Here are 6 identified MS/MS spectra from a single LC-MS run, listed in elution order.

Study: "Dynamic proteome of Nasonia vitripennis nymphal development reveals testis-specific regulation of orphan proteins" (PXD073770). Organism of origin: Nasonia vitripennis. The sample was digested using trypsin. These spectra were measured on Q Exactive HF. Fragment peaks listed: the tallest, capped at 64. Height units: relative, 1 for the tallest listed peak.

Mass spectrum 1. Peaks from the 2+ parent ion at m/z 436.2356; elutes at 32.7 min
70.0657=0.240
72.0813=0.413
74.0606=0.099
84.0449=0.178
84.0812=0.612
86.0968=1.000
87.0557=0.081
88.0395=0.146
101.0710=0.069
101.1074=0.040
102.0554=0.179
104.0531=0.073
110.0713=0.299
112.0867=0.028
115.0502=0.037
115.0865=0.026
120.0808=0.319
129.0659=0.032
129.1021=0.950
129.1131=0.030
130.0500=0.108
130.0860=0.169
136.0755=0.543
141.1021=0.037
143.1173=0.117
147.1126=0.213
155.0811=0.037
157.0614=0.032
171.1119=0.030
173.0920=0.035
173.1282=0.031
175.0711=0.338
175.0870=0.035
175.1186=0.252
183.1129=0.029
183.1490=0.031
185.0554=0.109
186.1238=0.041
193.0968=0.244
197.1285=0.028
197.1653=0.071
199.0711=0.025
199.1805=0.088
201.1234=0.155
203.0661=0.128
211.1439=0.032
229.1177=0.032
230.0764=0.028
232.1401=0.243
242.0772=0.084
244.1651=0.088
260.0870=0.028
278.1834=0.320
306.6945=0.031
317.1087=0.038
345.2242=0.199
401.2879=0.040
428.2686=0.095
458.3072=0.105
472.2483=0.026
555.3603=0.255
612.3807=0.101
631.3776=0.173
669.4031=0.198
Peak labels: 175.12 is y1 +R, 232.14 is y2 +G, 345.22 is y3 +I, 458.31 is y4 +L, 555.36 is y5 +P, 278.18 is y5^2, 612.38 is y6 +G, 306.69 is y6^2, 669.40 is y7 +G, 203.07 is b2 +DS, 260.09 is b3 +G, 317.11 is b4 +G, 185.06 is b2-H2O, 242.08 is b3-H2O, 88.04 is a1, 175.07 is a2, 70.07 is Imm-P, 86.10 is Imm-L/I, 112.09 is Imm-R-NH3, 129.11 is Imm-R
Match: DSGGPLIGR - 0.99
Chemical formula: C36H62N12O13; Error: +0.8 ppm; Cleavages seen: 7 of 8; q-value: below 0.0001; From protein: chymotrypsin (100118901, A0A7M6UVW8); Taxon: Nasonia vitripennis; Neutral mass: 870.457 Da

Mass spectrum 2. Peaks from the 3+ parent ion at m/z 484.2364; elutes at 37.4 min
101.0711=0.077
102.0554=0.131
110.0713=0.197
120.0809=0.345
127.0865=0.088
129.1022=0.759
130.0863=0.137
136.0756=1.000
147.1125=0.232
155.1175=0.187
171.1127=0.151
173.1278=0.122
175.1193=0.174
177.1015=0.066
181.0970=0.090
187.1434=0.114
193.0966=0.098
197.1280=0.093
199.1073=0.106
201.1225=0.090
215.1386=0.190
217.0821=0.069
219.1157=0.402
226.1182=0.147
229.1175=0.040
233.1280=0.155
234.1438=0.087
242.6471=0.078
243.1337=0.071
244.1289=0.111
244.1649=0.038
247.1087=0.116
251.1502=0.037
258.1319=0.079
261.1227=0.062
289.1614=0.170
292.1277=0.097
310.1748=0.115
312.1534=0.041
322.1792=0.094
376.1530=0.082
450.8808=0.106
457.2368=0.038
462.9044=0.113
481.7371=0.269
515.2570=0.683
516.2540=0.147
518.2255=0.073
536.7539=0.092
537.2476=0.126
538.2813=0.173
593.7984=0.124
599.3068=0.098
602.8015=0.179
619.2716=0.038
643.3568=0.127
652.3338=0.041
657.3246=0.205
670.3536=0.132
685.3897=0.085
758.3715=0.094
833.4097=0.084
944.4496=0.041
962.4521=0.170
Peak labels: 175.12 is y1 +R, 289.16 is y2 +N, 515.26 is y4 +PE, 258.13 is y4^2, 643.36 is y5 +K, 322.18 is y5^2, 758.37 is y6 +D, 481.74 is y8^2 +GF, 538.28 is y9^2 +L, 602.80 is y10^2 +E, 652.33 is y11^2 +V, 247.11 is b2 +M[Oxidation]V, 376.15 is b3 +E, 944.45 is y8-H2O, 593.80 is y10-H2O^2, 312.15 is b3-CH4SO, 219.12 is a2, 462.90 is precursor-CH4SO^3, 102.06 is Imm-E, 120.08 is Imm-F
Match: M[Oxidation]VELGFDKPENR - 0.99
Chemical formula: C62H99N17O21S; Error: -3.3 ppm; Cleavages seen: 9 of 11; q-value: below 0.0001; From protein: Ubiquitin-like domain-containing protein (A0A7M7T9E3); Taxon: Nasonia vitripennis; Neutral mass: 1449.687 Da
Probable second peptide in the scan: TPYQEYADHLSK, 3+, precursor 484.56. Ions: 147.11 is y1, 199.11 is b2, 234.14 is y2, 619.27 is b5, 670.35 is y6, 833.41 is y7, 962.45 is y8

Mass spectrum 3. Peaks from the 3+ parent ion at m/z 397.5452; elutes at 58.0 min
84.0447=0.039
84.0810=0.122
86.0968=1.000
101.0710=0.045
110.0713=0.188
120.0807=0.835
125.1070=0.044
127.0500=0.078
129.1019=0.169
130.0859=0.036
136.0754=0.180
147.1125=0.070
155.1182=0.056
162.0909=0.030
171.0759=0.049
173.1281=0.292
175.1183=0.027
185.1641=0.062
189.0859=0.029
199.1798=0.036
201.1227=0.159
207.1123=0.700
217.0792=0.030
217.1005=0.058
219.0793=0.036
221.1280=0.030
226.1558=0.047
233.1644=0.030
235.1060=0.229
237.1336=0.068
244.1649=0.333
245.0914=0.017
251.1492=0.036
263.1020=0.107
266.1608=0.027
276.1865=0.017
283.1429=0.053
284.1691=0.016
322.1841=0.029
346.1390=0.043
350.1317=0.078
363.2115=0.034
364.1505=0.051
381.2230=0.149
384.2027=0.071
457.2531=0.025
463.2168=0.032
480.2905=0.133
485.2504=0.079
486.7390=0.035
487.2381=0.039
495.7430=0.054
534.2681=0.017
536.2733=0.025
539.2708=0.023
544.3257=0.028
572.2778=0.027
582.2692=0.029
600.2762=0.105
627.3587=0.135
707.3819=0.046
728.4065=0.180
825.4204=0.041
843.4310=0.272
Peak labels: 147.11 is y1 +K, 244.16 is y2 +P, 381.22 is y3 +H, 480.29 is y4 +V, 627.36 is y5 +F, 728.41 is y6 +T, 843.43 is y7 +D, 539.27 is y9^2 +SF, 201.12 is b2 +LS, 463.22 is b4 +FD, 129.10 is y1-H2O, 130.09 is y1-NH3, 226.16 is y2-H2O, 363.21 is y3-H2O, 825.42 is y7-H2O, 487.24 is y8-NH3^2, 173.13 is a2, 189.09 is int. DT-CO, 207.11 is int. SF-CO, 217.08 is int. DT, 235.11 is int. SF, 237.13 is int. VH, 263.10 is int. FD, 346.14 is int. FDT-H2O, 350.13 is int. SFD, 364.15 is int. FDT, 384.20 is int. FVH, 485.25 is int. TFVH, 84.08 is Imm-K-NH3, 86.10 is Imm-L/I, 110.07 is Imm-H, 120.08 is Imm-F
Match: LSFDTFVHPK - 0.99
Chemical formula: C57H83N13O15; Error: +0.5 ppm; Cleavages seen: 9 of 9; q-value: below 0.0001; From protein: Aldehyde dehydrogenase domain-containing protein (100113596, A0A7M7QFQ1); Taxon: Nasonia vitripennis; Neutral mass: 1189.614 Da

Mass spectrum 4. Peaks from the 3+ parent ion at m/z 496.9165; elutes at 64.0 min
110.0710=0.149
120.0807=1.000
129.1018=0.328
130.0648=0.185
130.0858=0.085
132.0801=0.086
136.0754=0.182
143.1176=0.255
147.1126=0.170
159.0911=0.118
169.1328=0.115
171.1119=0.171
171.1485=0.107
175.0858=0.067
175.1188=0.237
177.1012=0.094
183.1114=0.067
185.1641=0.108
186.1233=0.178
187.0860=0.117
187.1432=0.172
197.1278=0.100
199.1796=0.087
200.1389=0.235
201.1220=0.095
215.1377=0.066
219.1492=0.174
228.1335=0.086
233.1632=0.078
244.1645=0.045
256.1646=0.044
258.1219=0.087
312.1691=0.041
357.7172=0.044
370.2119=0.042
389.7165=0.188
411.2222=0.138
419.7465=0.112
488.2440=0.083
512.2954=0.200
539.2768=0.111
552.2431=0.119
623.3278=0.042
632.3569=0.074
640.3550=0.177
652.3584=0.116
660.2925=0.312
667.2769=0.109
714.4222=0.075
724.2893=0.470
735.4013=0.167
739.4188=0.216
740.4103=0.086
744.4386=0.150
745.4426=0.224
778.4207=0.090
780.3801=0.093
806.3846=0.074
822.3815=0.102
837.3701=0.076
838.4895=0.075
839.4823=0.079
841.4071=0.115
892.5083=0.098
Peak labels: 175.12 is y1 +R, 552.24 is y4 +EM[Oxidation]T, 667.28 is y5 +D, 724.29 is y6 +G, 837.37 is y7 +L, 539.28 is b6, 652.36 is b7 +I, 488.24 is y4-CH4SO, 660.29 is y6-CH4SO
Match: AGPVVDILGDEM[Oxidation]TR - 0.90
Chemical formula: C62H105N17O23S; Error: -0.9 ppm; Cleavages seen: 6 of 13; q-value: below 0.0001; From protein: Isocitrate dehydrogenase [NADP] (A0A7M7GAJ9); Taxon: Nasonia vitripennis; Neutral mass: 1487.728 Da

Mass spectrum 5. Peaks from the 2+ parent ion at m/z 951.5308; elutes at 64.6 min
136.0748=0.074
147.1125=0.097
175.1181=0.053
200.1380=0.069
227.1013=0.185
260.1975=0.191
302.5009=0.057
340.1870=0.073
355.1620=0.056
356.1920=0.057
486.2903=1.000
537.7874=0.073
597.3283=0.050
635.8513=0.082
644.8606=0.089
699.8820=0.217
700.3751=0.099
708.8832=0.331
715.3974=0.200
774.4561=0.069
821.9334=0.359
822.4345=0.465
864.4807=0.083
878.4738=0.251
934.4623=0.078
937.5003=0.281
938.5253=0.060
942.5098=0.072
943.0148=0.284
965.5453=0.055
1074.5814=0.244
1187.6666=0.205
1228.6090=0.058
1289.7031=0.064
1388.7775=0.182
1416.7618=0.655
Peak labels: 147.11 is y1 +K, 260.20 is y2 +I, 486.29 is y4 +PE, 715.40 is y6 +TQ, 965.55 is y8 +HL, 774.46 is b6, 937.50 is b7 +Y, 1074.58 is b8 +H, 537.79 is b8^2, 1187.67 is b9 +L, 644.86 is b10^2 +T, 1416.76 is b11 +Q, 708.88 is b11^2, 821.93 is b13^2 +PE, 878.47 is b14^2 +I, 597.33 is y5-NH3, 864.48 is y14-H2O^2, 635.85 is b10-H2O^2, 699.88 is b11-H2O^2, 700.38 is b11-NH3^2, 942.51 is precursor-H2O^2, 943.01 is precursor-NH3^2, 227.10 is int. PE, 340.19 is int. PEI, 355.16 is int. QPE, 136.07 is Imm-Y, 822.43 is b13^2 M+1
Match: RVYEILYHLTQPEIK - 0.99
Chemical formula: C89H140N22O24; Error: +3.1 ppm; Cleavages seen: 8 of 14; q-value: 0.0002; From protein: Uncharacterized protein (100118565, A0A7M6UW47); Taxon: Nasonia vitripennis; Neutral mass: 1901.047 Da

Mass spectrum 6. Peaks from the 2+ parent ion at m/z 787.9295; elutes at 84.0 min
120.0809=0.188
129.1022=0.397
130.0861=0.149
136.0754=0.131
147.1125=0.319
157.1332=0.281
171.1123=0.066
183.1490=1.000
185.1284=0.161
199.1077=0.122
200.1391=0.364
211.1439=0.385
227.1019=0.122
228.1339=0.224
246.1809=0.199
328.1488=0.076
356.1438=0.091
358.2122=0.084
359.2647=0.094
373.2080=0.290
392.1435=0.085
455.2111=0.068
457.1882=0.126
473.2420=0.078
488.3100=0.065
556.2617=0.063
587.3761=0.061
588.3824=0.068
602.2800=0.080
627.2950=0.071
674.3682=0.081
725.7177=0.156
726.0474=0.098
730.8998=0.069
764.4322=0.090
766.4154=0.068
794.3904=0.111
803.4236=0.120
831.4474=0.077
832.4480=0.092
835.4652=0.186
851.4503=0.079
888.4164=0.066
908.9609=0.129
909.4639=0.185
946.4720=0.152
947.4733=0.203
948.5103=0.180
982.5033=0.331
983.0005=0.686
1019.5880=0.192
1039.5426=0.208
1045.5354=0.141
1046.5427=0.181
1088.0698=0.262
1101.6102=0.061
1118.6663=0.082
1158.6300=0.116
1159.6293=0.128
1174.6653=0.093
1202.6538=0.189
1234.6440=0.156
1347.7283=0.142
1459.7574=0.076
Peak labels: 147.11 is y1 +K, 764.43 is y7, 835.47 is y8 +A, 1019.59 is y10 +AL, 1118.67 is y11 +V, 199.11 is b2 +TP, 328.15 is b3 +E, 457.19 is b4 +E, 556.26 is b5 +V, 627.30 is b6 +A, 129.10 is y1-H2O, 130.09 is y1-NH3, 171.11 is a2, 120.08 is Imm-F
Match: TPEEVALATAFNALK - 0.90
Chemical formula: C71H115N17O23; Error: +5.9 ppm; Cleavages seen: 8 of 14; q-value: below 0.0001; From protein: Deoxyribonuclease TATDN1 (100116497, A0A7M7HCG4); Taxon: Nasonia vitripennis; Neutral mass: 1573.844 Da
Probable second peptide in the scan: LAPIFDELGDKLVDEDVEIVK, 3+, precursor 786.42. Ions: 185.13 is b2, 246.18 is y2, 359.26 is y3, 488.31 is y4, 587.38 is y5, 831.45 is y7, 946.47 is y8, 1045.54 is y9, 1158.63 is y10